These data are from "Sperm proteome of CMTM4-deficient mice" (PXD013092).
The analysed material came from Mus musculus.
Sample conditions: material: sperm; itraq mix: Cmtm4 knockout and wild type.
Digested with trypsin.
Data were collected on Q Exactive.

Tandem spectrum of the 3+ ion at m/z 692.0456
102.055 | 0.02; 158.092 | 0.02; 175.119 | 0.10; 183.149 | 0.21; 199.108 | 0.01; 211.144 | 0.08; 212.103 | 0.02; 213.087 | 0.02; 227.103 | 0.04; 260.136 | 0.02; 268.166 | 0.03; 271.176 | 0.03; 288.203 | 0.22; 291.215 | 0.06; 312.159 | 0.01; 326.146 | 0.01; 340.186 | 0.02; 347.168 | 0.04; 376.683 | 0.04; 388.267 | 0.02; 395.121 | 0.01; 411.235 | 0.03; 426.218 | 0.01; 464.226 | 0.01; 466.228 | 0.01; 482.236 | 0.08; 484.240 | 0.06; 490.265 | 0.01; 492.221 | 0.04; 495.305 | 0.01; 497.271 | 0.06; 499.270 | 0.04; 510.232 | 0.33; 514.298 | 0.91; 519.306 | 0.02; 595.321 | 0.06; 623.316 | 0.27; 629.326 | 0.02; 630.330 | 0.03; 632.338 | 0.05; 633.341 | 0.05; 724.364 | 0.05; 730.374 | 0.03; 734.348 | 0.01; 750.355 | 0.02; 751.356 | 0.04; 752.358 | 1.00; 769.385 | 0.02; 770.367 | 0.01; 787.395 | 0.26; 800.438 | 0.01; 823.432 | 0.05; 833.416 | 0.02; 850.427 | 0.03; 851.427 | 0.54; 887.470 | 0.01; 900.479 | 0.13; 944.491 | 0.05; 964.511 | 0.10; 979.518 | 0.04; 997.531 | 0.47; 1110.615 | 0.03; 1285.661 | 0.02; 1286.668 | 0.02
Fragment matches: 175.119 = y1, 288.203 = y2, 514.298 = y4, 629.326 = y5, 730.374 = y6, 787.395 = y7, 900.479 = y8, 997.531 = y9, 499.270 = y9^2+, 1110.615 = y10, 260.136 = b1, 347.168 = b2, 510.232 = b3, 623.316 = b4, 752.358 = b5, 851.427 = b6, 964.511 = b7, 158.092 = y1-17, 271.176 = y2-17, 497.271 = y4-17, 769.385 = y7-18, 770.367 = y7-17, 979.518 = y9-18, 490.265 = y9-18^2+, 492.221 = b3-18, 734.348 = b5-18, 833.416 = b6-18, 482.236 = a3, 595.321 = a4, 724.364 = a5, 823.432 = a6, 183.149 = LP-28 internal, 199.108 = PE-28 internal, 211.144 = LP internal, 213.087 = DP internal, 227.103 = PE internal, 268.166 = PLG internal, 340.186 = PEL internal, 484.240 = PLGTD internal, 102.055 = E immonium
Likeliest peptide: [+144.1021]-DSYIEVLLPLGTDPELR (confidence 0.99)
Modifications: an iTRAQ 4-plex tag on the N-terminus; Molecular formula: C91[13C]3H152N21[15N]O30; Backbone bonds with an ion: 15 of 16